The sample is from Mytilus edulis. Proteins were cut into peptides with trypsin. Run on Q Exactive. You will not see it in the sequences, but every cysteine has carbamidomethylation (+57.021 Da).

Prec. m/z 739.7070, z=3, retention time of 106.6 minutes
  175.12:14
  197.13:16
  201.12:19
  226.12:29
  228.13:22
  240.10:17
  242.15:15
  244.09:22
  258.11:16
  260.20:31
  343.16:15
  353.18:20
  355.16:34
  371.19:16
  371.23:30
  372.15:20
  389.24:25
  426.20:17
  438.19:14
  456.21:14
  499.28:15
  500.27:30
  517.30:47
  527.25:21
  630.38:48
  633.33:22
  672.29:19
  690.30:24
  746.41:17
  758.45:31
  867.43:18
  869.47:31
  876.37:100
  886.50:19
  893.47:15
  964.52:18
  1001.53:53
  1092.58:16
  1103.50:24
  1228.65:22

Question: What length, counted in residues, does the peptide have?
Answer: It has 20 residues.

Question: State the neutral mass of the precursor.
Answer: It comes to 2216.099 Da, via (m/z − 1.00728) × 3.

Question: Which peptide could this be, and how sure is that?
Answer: APQETYADIGGLDQQIQEIK
Assignment confidence: high

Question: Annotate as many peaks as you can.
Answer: b8 (876.37), y8 (1001.53), y5 (630.38), y4 (517.30), PQE internal (355.16), y2 (260.20), y7-NH3 (869.47), y4-NH3 (500.27), PQ internal (226.12), y3 (389.24), b11 (1103.50), DQ internal (244.09), y11 (1228.65), IGG internal (228.13), b5 (527.25), IQE-H2O internal (353.18), DQQ internal (372.15), b6-H2O (672.29), y7 (886.50), b4 (426.20), QE-H2O internal (240.10), IQE internal (371.19), QE internal (258.11), y4-H2O (499.28), QI internal (242.15), DIGG internal (343.16), PQET internal (456.21)